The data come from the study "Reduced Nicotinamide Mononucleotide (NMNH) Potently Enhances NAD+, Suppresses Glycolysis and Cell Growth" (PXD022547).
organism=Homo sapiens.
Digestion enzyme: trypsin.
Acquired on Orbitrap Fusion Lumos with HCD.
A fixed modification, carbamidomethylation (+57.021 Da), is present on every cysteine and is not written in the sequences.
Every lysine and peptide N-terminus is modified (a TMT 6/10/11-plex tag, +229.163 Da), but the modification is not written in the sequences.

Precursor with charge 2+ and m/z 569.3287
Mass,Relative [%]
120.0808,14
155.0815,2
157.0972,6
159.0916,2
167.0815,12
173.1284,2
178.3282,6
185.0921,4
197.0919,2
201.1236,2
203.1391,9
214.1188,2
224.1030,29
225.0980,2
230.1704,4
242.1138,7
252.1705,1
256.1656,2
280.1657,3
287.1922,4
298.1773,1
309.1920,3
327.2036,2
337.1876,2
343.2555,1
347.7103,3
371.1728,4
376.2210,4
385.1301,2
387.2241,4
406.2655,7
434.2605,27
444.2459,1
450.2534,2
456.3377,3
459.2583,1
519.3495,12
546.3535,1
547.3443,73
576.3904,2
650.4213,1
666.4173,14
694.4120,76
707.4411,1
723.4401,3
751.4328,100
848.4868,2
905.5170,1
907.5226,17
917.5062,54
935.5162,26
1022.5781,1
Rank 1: GFLFGPSLA, high
Mass error: -0.4 ppm
From protein: Adenine phosphoribosyltransferase (APRT, P07741)
Protein positions: 68-76
Organism: Homo sapiens
Residues whose order the peaks leave open: L8-A9
Fragment matches: 203.1391 [y2]; 387.2241 [y4]; 444.2459 [y5]; 287.1922 [b1]; 434.2605 [b2]; 547.3443 [b3]; 694.4120 [b4]; 751.4328 [b5]; 848.4868 [b6]; 935.5162 [b7]; 917.5062 [b7-H2O]; 406.2655 [a2]; 519.3495 [a3]; 666.4173 [a4]; 723.4401 [a5]; 907.5226 [a7]; 155.0815 [int(GP)]; 157.0972 [int(PS-CO)]; 167.0815 [int(PS-H2O)]; 173.1284 [int(SL-CO)]; 185.0921 [int(PS)]; 201.1236 [int(SL)]; 224.1030 [int(GPS-H2O)]; 242.1138 [int(GPS)]; 280.1657 [int(PSL-H2O)]; 298.1773 [int(PSL)]; 120.0808 [immonium F]; 230.1704 [cleaved tag]